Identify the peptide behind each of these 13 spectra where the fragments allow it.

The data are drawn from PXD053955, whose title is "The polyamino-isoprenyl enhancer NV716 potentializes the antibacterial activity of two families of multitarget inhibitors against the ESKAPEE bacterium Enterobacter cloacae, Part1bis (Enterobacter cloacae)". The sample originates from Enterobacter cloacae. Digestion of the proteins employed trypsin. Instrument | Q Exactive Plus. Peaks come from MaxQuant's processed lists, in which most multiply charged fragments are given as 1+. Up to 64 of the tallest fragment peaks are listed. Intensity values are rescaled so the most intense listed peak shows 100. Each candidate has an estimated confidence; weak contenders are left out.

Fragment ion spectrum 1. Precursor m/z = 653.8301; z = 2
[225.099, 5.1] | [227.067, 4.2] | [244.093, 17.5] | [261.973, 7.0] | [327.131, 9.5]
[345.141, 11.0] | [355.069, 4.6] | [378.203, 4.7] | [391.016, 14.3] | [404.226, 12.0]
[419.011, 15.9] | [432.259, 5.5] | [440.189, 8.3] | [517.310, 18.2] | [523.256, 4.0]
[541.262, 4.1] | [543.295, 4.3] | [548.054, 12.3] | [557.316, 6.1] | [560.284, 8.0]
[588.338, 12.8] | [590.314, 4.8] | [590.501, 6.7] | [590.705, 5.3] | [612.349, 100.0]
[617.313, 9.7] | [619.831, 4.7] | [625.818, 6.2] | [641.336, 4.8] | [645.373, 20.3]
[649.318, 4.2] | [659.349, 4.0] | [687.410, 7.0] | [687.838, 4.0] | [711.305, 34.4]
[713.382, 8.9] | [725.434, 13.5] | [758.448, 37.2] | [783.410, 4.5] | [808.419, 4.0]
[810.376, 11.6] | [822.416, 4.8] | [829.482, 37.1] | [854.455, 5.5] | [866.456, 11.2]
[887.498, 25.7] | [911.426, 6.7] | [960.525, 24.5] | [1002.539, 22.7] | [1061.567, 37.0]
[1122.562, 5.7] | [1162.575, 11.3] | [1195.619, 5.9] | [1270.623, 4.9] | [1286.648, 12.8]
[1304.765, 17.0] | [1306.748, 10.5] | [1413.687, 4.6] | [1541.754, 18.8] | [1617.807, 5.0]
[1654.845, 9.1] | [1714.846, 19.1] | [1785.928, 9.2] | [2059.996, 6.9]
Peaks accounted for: {"227.067": "b(2)-NH3", "244.093": "b(2)", "327.131": "b(3)-H2O", "345.141": "b(3)", "517.310": "y(4)", "588.338": "y(5)", "687.410": "y(6)", "758.448": "y(7)", "829.482": "y(8)", "960.525": "y(9)", "1061.567": "y(10)"}
What it could be:
1. DQTMAAVAQLEK at M+2 - confident
Calculated mass: 1303.6442 Da
Explained intensity: 27%
Cleavages seen: 7 of 11
Residues whose order the peaks leave open: D1-Q2, Q9-K12

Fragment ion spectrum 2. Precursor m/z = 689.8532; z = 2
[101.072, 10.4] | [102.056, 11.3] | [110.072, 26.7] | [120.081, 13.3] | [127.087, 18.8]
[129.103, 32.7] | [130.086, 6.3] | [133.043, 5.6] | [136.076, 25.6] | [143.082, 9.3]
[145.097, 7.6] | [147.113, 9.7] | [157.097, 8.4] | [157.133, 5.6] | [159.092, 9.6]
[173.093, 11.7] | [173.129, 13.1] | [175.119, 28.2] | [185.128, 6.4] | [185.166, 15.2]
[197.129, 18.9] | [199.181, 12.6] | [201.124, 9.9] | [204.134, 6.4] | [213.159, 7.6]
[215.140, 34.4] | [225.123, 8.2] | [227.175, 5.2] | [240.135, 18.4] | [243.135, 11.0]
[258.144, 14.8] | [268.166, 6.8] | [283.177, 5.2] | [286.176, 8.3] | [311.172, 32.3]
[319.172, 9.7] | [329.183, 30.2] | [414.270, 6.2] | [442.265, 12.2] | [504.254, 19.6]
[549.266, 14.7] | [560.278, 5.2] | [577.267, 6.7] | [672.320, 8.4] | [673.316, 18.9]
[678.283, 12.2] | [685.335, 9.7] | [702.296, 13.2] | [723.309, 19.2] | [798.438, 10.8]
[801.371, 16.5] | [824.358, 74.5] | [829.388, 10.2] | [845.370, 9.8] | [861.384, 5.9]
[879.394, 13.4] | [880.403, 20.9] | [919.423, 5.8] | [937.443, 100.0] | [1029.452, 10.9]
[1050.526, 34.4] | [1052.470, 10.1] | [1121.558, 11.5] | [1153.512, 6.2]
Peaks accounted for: {"102.056": "a(1)", "175.119": "y(1)", "240.135": "b(2)-H2O", "258.144": "b(2)", "311.172": "b(3)-H2O", "329.183": "b(3)", "414.270": "a(4)", "442.265": "b(4)", "919.423": "y(7)-H2O", "937.443": "y(7)", "1050.526": "y(8)", "1121.558": "y(9)"}
What it could be:
1. EKALKAM(ox)ETE(cam)R - unlikely
2. EKALKAM(ox)E(cam)TER - unlikely
3. EKALK(cam)AM(ox)ETER - unlikely

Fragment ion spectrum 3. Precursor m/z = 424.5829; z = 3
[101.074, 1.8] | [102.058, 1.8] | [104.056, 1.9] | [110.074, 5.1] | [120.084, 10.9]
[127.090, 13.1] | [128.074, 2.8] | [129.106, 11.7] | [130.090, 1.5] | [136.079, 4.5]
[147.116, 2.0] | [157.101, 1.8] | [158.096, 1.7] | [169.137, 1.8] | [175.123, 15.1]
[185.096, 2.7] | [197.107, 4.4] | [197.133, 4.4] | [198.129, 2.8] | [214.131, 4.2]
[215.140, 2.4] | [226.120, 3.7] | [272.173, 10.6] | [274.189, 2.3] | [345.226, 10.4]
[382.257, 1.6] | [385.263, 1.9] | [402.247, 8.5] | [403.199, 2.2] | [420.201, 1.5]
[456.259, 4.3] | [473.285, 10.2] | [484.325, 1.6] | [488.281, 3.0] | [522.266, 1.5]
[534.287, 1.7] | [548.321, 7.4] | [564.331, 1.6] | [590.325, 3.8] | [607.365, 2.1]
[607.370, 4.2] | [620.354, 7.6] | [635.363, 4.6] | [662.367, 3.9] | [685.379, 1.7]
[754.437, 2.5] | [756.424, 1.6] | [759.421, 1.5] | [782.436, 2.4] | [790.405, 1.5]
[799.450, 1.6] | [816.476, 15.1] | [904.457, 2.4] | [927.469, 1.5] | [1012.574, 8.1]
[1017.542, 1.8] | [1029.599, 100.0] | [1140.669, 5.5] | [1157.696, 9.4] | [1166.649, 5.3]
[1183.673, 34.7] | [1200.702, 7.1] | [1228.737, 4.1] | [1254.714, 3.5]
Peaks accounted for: {"214.131": "GR internal", "226.120": "b(2)-NH3", "272.173": "a(3)", "274.189": "y(2)", "345.226": "y(3)", "473.285": "y(4)", "620.354": "y(5)", "635.363": "b(6)-NH3", "782.436": "b(7)-NH3", "816.476": "y(7)", "1012.574": "y(9)-NH3", "1029.599": "y(9)", "1183.673": "y(10)-NH3", "1200.702": "y(10)"}
What it could be:
1. AK(carb)GRPVFQAVR - probable
Calculated mass: 1270.7258 Da
Precursor error: +0.8 ppm
Explained intensity: 54%
Cleavages seen: 7 of 10
Residues whose order the peaks leave open: G3-R4, P5-V6, V10-R11

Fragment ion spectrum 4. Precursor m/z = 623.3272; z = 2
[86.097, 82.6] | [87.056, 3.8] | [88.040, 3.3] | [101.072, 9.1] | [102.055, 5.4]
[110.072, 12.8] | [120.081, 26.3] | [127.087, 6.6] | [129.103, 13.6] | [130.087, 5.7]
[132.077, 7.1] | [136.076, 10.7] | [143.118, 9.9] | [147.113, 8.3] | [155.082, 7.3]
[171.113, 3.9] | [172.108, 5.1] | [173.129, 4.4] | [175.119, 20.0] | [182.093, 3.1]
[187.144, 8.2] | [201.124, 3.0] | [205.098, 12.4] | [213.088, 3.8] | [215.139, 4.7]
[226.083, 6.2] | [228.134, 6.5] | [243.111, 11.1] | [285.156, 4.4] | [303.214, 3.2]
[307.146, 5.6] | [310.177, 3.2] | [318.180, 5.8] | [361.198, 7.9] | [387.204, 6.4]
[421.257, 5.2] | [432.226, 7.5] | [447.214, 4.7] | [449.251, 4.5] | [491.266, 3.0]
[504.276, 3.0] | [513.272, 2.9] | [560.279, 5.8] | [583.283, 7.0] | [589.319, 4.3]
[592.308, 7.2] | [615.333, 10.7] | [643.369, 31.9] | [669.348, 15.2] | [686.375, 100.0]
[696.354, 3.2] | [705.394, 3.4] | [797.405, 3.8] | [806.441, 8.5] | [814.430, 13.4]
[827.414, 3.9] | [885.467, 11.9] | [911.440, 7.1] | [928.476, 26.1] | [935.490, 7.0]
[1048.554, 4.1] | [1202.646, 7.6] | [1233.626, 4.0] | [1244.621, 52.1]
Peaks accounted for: {"86.097": "imm(L/I)", "87.056": "imm(N)", "101.072": "imm(Q)", "120.081": "imm(F)", "127.087": "PG-CO internal", "143.118": "GI-CO internal", "155.082": "PG internal", "171.113": "GI internal", "175.119": "y(1)", "205.098": "b(2)", "228.134": "IN internal", "243.111": "NQ internal", "285.156": "GIN internal", "318.180": "b(3)", "361.198": "y(2)", "432.226": "b(4)", "560.279": "b(5)", "589.319": "y(4)", "669.348": "y(5)-NH3", "686.375": "y(5)", "696.354": "b(7)-H2O", "797.405": "y(6)-NH3", "814.430": "y(6)", "885.467": "b(8)", "911.440": "y(7)-NH3", "928.476": "y(7)"}
What it could be:
1. FGINQPGK(carb)WR - probable
Calculated mass: 1244.6414 Da
Precursor error: -1.3 ppm
Explained intensity: 59%
Cleavages seen: 7 of 9
Residues whose order the peaks leave open: F1-G2, G7-K8

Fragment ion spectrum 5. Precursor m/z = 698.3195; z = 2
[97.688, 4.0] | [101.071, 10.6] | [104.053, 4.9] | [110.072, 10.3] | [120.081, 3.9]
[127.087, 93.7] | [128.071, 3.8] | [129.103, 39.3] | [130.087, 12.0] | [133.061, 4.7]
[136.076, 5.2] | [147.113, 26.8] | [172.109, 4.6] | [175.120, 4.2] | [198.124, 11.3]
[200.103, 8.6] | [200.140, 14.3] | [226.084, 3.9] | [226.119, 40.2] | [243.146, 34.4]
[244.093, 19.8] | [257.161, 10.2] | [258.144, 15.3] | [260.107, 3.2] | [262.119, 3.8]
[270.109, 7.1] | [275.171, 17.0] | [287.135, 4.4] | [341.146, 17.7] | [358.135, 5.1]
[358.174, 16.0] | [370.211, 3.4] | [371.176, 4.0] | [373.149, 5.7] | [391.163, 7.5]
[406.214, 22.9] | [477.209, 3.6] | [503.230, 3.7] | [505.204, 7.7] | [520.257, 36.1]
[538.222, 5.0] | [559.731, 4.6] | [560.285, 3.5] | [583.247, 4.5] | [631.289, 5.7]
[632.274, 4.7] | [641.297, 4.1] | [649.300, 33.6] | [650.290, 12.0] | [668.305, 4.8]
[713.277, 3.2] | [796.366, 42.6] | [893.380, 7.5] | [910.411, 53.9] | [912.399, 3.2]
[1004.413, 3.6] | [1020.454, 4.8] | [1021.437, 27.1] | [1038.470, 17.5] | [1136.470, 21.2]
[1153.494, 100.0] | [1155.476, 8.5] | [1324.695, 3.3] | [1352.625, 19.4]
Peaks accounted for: {"101.071": "imm(Q)", "104.053": "imm(M)", "120.081": "imm(F)", "129.103": "y(1)-H2O", "130.087": "y(1)-NH3", "147.113": "y(1)", "226.119": "b(2)-NH3", "243.146": "b(2)", "244.093": "DQ internal", "257.161": "y(2)-H2O", "258.144": "y(2)-NH3", "260.107": "MQ internal", "262.119": "NF internal", "275.171": "y(2)", "287.135": "K(carb)D internal", "341.146": "b(3)-NH3", "358.135": "DQN internal", "358.174": "b(3)", "373.149": "NFE-H2O internal", "391.163": "NFE internal", "406.214": "y(3)", "503.230": "y(4)-NH3", "505.204": "DQNF internal", "520.257": "y(4)", "583.247": "b(5)-NH3", "631.289": "y(5)-H2O", "632.274": "y(5)-NH3", "649.300": "y(5)", "796.366": "y(6)", "893.380": "y(7)-NH3", "910.411": "y(7)", "1020.454": "y(8)-H2O", "1021.437": "y(8)-NH3", "1038.470": "y(8)", "1136.470": "y(9)-NH3", "1153.494": "y(9)"}
What it could be:
1. AK(carb)DQNFENMQK - likely
2. (carb)-AKDQNFENMQK - unlikely

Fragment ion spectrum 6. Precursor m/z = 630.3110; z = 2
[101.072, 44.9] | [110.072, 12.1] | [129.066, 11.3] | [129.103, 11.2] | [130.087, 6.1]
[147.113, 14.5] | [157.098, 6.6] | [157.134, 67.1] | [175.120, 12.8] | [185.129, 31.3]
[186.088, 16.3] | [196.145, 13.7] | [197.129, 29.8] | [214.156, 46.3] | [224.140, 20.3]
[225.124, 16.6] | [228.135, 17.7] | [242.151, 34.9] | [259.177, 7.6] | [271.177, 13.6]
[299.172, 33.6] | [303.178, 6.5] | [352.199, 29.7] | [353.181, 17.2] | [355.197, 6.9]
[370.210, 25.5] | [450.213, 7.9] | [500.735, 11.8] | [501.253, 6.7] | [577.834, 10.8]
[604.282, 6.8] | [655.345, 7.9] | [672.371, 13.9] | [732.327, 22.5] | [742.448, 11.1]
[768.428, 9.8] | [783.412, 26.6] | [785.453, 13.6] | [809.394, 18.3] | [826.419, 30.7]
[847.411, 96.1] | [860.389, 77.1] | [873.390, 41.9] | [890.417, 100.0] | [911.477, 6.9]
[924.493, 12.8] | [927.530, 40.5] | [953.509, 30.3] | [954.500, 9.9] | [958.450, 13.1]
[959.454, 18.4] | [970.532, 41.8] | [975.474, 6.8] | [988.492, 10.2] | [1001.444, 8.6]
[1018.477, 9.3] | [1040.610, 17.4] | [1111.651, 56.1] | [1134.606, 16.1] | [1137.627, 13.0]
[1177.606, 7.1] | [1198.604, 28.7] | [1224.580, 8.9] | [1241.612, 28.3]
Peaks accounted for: {"101.072": "a(1)", "175.120": "y(1)", "214.156": "a(2)", "224.140": "b(2)-H2O", "225.124": "b(2)-NH3", "242.151": "b(2)", "303.178": "y(3)", "352.199": "b(3)-H2O", "353.181": "b(3)-NH3", "370.210": "b(3)", "450.213": "y(4)", "500.735": "y(9)-H2O^2", "826.419": "y(8)-CH4SO", "873.390": "y(8)-NH3", "890.417": "y(8)", "1001.444": "y(9)-NH3", "1018.477": "y(9)"}
What it could be:
1. QIQPGDK(carb)M(ox)AGR - probable
Calculated mass: 1258.6088 Da
Precursor error: -1.1 ppm
Explained intensity: 32%
Cleavages seen: 5 of 10
Residues whose order the peaks leave open: Q1-I2, P4-K7, A9-G10

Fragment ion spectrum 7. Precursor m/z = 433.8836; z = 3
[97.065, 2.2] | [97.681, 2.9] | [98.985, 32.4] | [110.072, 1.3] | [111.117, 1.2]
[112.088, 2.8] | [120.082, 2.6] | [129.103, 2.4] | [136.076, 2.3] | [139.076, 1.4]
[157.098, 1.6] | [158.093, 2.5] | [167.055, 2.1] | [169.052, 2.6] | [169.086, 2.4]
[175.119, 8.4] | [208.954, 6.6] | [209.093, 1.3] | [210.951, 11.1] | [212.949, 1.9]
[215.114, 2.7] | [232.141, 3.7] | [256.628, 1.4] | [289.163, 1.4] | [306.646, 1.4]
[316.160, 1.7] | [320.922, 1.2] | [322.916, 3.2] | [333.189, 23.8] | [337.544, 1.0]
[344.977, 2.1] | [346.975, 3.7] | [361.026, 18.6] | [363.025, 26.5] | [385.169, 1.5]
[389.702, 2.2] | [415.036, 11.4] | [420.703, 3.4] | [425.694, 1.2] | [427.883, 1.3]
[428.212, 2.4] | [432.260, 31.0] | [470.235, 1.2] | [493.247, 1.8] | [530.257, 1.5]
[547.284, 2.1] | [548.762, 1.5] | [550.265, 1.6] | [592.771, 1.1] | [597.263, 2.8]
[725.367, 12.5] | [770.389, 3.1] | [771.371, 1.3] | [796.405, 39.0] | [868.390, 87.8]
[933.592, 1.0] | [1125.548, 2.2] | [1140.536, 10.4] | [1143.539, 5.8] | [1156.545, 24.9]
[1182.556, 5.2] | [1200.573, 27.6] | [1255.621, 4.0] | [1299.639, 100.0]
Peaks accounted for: {"112.088": "imm(R-NH3)", "120.082": "imm(F)", "129.103": "a(2)", "157.098": "b(2)", "158.093": "y(1)-NH3", "175.119": "y(1)", "215.114": "y(2)-NH3", "232.141": "y(2)", "316.160": "y(3)-NH3", "333.189": "y(3)", "427.883": "precursor-H2O^3", "428.212": "precursor-NH3^3", "432.260": "y(4)", "868.390": "b(8)", "1125.548": "y(10)-H2O", "1182.556": "y(11)-H2O", "1200.573": "y(11)", "1299.639": "precursor"}
What it could be:
1. VGNLAFLDVTGR with a calcium ion in place of two protons (+37.947 Da) (unlocalised) - probable

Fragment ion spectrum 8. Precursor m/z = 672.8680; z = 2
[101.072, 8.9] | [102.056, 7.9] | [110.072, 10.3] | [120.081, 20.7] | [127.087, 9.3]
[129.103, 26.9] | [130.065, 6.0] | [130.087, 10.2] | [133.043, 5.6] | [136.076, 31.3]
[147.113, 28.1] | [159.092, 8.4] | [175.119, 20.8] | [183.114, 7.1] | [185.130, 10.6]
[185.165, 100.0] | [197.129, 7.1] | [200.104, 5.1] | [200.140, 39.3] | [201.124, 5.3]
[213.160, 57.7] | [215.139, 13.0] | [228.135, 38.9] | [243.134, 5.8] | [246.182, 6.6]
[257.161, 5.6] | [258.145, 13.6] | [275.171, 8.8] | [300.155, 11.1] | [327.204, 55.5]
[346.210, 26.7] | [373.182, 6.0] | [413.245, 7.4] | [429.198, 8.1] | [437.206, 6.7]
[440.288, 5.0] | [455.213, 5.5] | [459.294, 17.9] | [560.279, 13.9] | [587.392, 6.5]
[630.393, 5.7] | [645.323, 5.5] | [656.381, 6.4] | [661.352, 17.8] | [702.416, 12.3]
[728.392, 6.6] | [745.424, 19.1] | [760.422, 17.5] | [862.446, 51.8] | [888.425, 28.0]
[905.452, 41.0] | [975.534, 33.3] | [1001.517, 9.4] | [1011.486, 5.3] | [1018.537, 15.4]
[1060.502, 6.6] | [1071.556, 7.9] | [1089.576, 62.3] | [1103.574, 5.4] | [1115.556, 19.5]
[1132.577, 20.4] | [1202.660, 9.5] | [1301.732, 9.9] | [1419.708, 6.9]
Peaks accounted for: {"101.072": "imm(Q)", "129.103": "y(1)-H2O", "130.087": "y(1)-NH3", "133.043": "imm(C(cam))", "147.113": "y(1)", "185.130": "LA internal", "185.165": "a(2)", "200.104": "AQ internal", "200.140": "LN-CO internal", "213.160": "b(2)", "228.135": "LN internal", "257.161": "y(2)-H2O", "258.145": "y(2)-NH3", "275.171": "y(2)", "327.204": "b(3)", "346.210": "y(3)", "440.288": "b(4)", "459.294": "y(4)", "630.393": "y(5)", "728.392": "y(6)-NH3", "745.424": "y(6)", "888.425": "y(7)-NH3", "905.452": "y(7)", "1001.517": "y(8)-NH3", "1018.537": "y(8)", "1115.556": "y(9)-NH3", "1132.577": "y(9)"}
What it could be:
1. VLNLC(cam)DK(carb)LAQK - probable
Calculated mass: 1343.7231 Da
Precursor error: -1.2 ppm
Explained intensity: 57%
Cleavages seen: 9 of 10
Residues whose order the peaks leave open: V1-L2

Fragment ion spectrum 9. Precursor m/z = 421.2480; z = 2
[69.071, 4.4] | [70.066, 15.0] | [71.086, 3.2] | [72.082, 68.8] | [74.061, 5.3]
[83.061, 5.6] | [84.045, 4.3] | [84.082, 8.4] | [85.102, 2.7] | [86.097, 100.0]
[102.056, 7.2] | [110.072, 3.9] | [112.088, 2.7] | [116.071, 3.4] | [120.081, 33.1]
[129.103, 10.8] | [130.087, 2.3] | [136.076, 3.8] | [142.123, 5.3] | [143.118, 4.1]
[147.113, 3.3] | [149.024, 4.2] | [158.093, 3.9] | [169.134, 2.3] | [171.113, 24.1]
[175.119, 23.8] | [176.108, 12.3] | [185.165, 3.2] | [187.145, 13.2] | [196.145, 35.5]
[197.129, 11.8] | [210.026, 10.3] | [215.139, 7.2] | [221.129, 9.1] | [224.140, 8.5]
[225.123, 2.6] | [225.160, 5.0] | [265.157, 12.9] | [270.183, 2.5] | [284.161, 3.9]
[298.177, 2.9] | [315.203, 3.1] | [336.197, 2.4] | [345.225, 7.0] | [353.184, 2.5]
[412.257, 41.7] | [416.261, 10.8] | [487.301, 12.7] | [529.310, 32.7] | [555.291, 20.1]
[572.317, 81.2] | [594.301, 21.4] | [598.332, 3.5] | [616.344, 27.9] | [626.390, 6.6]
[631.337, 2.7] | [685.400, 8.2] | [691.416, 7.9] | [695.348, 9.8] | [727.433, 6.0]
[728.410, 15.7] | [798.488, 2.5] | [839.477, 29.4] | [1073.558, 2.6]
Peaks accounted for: {"70.066": "imm(P)", "72.082": "imm(V)", "84.045": "imm(E-H2O)", "86.097": "imm(L/I)", "102.056": "imm(E)", "112.088": "imm(R-NH3)", "143.118": "a(2)", "158.093": "y(1)-NH3", "169.134": "VP-CO internal", "171.113": "b(2)", "175.119": "y(1)", "197.129": "VP internal", "270.183": "b(3)", "336.197": "y(5)^2", "555.291": "y(4)-NH3", "572.317": "y(4)", "728.410": "y(6)"}
What it could be:
1. IGVPK(carb)ER - probable
Calculated mass: 840.4818 Da
Precursor error: -0.4 ppm
Explained intensity: 46%
Cleavages seen: 4 of 6
Residues whose order the peaks leave open: P4-E6

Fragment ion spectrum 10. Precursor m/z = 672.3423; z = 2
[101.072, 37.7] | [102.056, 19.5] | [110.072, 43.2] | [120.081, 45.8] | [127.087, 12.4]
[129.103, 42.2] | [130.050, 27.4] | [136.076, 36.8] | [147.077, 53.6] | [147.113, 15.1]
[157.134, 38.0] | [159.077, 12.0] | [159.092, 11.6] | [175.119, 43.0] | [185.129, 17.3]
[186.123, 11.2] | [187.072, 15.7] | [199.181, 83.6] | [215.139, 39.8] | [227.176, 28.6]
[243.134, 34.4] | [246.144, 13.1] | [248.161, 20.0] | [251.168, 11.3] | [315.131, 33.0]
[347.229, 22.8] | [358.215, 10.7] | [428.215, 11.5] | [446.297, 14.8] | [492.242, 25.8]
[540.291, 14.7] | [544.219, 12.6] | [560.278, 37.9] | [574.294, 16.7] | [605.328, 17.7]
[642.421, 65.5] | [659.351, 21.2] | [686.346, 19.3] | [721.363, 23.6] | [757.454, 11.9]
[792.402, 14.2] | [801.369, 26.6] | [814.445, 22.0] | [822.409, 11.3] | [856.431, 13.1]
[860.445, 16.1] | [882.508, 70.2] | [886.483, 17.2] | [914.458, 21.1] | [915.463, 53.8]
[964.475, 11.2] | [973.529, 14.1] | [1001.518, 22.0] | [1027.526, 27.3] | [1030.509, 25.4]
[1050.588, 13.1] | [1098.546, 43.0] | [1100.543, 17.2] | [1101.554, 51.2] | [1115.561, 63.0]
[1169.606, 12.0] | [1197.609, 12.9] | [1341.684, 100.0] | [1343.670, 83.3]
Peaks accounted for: {"101.072": "imm(Q)", "102.056": "imm(E)", "130.050": "y(1)-NH3", "147.077": "y(1)", "215.139": "a(2)", "243.134": "b(2)", "246.144": "y(2)", "544.219": "b(5)", "1030.509": "y(9)", "1098.546": "b(10)", "1101.554": "y(10)", "1197.609": "b(11)", "1343.670": "precursor"}
What it could be:
1. LEAN(deam)DDRIVAVQ - unlikely

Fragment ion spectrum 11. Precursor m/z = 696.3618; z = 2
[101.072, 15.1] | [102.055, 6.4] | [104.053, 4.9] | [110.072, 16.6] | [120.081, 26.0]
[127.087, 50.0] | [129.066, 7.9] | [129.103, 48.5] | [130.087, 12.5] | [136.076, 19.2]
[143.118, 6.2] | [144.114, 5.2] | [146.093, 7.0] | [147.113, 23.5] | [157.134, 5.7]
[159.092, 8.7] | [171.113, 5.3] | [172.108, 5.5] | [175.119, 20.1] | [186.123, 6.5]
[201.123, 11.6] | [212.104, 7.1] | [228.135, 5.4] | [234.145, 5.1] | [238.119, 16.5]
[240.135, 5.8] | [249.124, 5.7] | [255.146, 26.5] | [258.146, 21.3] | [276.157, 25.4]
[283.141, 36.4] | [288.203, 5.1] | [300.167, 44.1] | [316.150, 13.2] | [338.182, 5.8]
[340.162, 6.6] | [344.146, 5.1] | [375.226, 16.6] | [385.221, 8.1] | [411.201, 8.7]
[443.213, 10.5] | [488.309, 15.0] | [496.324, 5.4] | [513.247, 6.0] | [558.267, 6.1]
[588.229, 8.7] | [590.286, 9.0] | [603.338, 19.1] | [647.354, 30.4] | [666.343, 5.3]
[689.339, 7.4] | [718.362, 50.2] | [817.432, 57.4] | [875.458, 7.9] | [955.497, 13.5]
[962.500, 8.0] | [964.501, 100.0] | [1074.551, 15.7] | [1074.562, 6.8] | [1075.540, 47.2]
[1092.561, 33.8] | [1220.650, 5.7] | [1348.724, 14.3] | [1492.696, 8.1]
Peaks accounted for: {"101.072": "a(2)", "102.055": "imm(E)", "120.081": "imm(F)", "129.066": "b(2)", "129.103": "y(1)-H2O", "130.087": "y(1)-NH3", "147.113": "y(1)", "258.146": "y(2)-H2O", "276.157": "y(2)", "283.141": "b(3)-NH3", "300.167": "b(3)", "344.146": "DDL internal", "375.226": "y(3)", "411.201": "b(4)-NH3", "443.213": "VDDL internal", "488.309": "y(4)", "558.267": "b(5)-NH3", "603.338": "y(5)", "718.362": "y(6)", "817.432": "y(7)", "964.501": "y(8)", "1074.551": "y(9)-H2O", "1075.540": "y(9)-NH3", "1092.561": "y(9)"}
What it could be:
1. AGK(carb)QFVDDLVEK - probable
Calculated mass: 1390.7092 Da
Precursor error: -0.1 ppm
Explained intensity: 61%
Cleavages seen: 10 of 11
Residues whose order the peaks leave open: A1-G2

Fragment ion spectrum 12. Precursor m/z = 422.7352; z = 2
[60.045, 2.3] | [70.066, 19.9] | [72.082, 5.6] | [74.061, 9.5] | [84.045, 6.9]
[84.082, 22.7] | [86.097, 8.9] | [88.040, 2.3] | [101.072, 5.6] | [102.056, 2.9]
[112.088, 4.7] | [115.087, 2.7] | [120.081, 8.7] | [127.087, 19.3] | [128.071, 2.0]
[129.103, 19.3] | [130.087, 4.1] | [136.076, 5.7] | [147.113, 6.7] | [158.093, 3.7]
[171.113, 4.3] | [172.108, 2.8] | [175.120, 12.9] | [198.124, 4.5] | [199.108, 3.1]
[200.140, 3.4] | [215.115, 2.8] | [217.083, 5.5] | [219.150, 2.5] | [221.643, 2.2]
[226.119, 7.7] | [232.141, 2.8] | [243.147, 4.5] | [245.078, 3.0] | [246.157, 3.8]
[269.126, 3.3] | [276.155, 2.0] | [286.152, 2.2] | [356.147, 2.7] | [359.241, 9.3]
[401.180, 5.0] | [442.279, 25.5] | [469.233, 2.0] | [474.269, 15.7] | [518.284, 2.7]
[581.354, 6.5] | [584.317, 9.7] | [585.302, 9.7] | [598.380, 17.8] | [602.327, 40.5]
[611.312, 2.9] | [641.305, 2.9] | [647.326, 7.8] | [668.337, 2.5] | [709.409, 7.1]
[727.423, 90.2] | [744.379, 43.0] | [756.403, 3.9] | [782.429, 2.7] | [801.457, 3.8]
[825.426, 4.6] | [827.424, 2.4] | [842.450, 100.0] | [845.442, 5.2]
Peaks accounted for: {"84.045": "imm(Q-NH3)", "86.097": "imm(L/I)", "88.040": "imm(D)", "101.072": "imm(Q)", "112.088": "imm(R-NH3)", "158.093": "y(1)-NH3", "175.120": "y(1)", "226.119": "b(2)-NH3", "243.147": "b(2)", "246.157": "y(2)", "359.241": "y(3)", "474.269": "y(4)", "584.317": "y(5)-H2O", "585.302": "y(5)-NH3", "602.327": "y(5)", "756.403": "y(6)-NH3"}
What it could be:
1. AK(carb)QDLAR - probable
Calculated mass: 843.4563 Da
Precursor error: -0.5 ppm
Explained intensity: 23%
Cleavages seen: 5 of 6
Residues whose order the peaks leave open: A1-K2

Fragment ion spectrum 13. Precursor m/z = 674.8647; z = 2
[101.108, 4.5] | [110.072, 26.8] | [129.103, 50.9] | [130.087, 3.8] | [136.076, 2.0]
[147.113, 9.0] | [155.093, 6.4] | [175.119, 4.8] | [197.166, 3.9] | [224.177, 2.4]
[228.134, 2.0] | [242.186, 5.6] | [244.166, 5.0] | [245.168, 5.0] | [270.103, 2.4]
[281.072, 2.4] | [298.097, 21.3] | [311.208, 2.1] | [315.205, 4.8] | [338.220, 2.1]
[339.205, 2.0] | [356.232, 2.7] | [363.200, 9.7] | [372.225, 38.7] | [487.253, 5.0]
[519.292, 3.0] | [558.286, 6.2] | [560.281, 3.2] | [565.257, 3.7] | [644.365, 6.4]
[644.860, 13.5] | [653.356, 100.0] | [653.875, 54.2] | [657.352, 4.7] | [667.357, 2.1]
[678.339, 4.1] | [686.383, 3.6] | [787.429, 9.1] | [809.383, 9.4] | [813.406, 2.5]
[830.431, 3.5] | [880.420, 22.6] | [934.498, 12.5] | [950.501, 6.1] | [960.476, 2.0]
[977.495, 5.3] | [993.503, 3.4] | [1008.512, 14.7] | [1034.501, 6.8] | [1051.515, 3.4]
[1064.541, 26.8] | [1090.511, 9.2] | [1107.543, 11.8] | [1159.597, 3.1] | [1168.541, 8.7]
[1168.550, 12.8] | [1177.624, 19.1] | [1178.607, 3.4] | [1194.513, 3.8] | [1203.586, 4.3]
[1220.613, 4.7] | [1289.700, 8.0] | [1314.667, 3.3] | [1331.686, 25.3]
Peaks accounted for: {"101.108": "a(1)", "129.103": "y(1)-H2O", "130.087": "y(1)-NH3", "136.076": "imm(Y)", "147.113": "y(1)", "224.177": "b(2)-H2O", "242.186": "b(2)", "315.205": "y(3)", "338.220": "b(3)-H2O", "339.205": "b(3)-NH3", "356.232": "b(3)", "372.225": "y(4)", "487.253": "y(5)", "519.292": "b(4)", "558.286": "y(6)", "813.406": "y(8)-NH3", "830.431": "y(8)", "960.476": "b(8)-NH3", "977.495": "b(8)", "993.503": "y(9)", "1090.511": "y(10)-NH3", "1107.543": "y(10)", "1203.586": "y(11)-NH3", "1220.613": "y(11)"}
What it could be:
1. KLNYTK(carb)ADGPAK - possible